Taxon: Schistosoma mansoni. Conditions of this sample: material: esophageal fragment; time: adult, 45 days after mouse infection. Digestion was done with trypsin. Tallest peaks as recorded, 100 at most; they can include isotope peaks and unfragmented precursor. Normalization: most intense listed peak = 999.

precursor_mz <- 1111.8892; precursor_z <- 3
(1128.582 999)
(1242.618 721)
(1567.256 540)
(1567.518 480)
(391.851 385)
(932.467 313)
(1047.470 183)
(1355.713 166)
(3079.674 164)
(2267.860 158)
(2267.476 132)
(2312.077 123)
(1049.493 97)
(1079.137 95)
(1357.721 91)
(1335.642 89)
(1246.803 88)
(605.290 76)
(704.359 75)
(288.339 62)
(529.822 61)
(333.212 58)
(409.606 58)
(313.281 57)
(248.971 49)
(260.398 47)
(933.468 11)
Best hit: ADGNFEVTNVPSGSYIVEVINPVYYFQGVR [0.60]; else other [0.40]
Fragment annotation: 605.290 = internal PSGSYI, 932.467 = y7+, 933.468 = y7+ iso1, 1047.470 = b10+, 1128.582 = y9+, 1242.618 = y10+, 1355.713 = y11+